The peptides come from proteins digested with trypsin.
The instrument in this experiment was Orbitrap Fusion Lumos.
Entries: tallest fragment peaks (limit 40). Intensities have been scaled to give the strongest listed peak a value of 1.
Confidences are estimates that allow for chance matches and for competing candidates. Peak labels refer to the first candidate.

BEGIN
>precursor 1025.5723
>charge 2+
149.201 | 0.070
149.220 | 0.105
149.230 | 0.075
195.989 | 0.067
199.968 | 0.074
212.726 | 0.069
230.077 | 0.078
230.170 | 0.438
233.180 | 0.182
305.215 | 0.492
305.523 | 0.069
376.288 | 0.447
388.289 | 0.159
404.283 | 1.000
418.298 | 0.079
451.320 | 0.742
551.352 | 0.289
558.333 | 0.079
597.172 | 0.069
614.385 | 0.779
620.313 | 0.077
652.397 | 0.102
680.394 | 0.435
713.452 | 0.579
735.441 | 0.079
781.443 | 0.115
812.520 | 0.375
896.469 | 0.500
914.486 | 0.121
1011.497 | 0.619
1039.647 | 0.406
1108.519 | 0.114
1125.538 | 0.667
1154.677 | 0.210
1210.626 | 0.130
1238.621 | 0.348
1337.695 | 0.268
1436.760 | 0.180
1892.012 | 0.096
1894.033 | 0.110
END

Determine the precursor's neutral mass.
2049.130 Da, obtained as 2 × (m/z − 1.00728).

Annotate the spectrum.
* 451.320 = y1
* 614.385 = y2
* 713.452 = y3
* 812.520 = y4
* 1039.647 = y6
* 1154.677 = y7
* 404.283 = b1
* 551.352 = b2
* 680.394 = b3
* 781.443 = b4
* 896.469 = b5
* 1011.497 = b6
* 1125.538 = b7
* 1238.621 = b8
* 1337.695 = b9
* 1436.760 = b10
* 1108.519 = b7-NH3
* 376.288 = a1
* 652.397 = a3
* 1210.626 = a8
* 230.077 = internal N(+0.98)N
* 305.215 = cleaved tag

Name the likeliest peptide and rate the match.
{"(+304.21)-VFETDN(+0.98)NIVVYK(+304.21)": "confident"}

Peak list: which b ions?
b1, b2, b3, b4, b5, b6, b7, b8, b9 and b10.

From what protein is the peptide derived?
6-pyruvoyl tetrahydrobiopterin synthase (Pts, Q9R1Z7), residues 131 to 142.

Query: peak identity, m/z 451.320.
For m/z 451.320, the assignment is y1: the last residue (K), charge 1+.